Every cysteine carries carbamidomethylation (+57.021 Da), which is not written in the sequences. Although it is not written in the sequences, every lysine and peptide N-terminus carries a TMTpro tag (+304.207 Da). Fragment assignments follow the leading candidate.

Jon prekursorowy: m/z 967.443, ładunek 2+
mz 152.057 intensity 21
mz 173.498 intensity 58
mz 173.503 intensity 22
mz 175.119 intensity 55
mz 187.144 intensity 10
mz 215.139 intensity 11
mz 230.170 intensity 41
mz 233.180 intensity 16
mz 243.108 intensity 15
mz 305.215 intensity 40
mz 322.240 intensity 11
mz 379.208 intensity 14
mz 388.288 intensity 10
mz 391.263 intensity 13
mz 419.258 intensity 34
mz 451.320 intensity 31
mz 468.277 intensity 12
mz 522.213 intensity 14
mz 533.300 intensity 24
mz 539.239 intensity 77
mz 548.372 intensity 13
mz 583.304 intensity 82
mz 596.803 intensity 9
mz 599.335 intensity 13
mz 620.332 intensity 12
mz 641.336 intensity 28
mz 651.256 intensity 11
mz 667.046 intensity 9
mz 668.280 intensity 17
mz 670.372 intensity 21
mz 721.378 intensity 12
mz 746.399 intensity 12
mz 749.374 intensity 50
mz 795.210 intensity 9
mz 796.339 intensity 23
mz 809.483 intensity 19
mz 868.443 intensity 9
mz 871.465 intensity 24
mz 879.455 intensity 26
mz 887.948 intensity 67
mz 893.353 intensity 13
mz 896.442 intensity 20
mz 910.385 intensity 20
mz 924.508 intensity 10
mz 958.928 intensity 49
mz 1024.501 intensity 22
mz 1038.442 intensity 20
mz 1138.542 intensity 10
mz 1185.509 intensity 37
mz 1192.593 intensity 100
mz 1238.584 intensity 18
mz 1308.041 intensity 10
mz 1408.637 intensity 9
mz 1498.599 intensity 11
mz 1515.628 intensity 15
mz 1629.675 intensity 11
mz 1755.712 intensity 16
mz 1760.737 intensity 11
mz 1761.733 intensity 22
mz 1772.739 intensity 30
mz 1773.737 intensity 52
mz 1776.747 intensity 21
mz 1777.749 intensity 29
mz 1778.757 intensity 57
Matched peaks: y1 at 175.119 | intact tag at 305.215 | y3 at 379.208 | a1 at 391.263 | b1 at 419.258 | y4-NH3 at 522.213 | b2 at 533.300 | y4 at 539.239 | b3 at 620.332 | y5-NH3 at 651.256 | y5 at 668.280 | a4 at 721.378 | b4 at 749.374 | y6 at 796.339 | a5 at 868.443 | y7-NH3 at 893.353 | b5 at 896.442 | y7 at 910.385 | precursor-NH3++ at 958.928 | b6 at 1024.501 | y8 at 1038.442 | b7 at 1138.542 | y9 at 1185.509 | y12-NH3 at 1498.599 | y12 at 1515.628
Proposed sequence: NNSEFQNQECGFR
Estimated confidence: secure, 99%
Molecular formula: C74[13C]7H121N23[15N]2O28S
Cleavages seen: 11 of 12
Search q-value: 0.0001

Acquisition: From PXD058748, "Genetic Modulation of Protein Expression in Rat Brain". Origin (species): Rattus norvegicus. Conditions of this sample: material: whole brain. The proteins underwent trypsin digestion. The peptide ions were fragmented by HCD; the mass spectrometer was Orbitrap Fusion.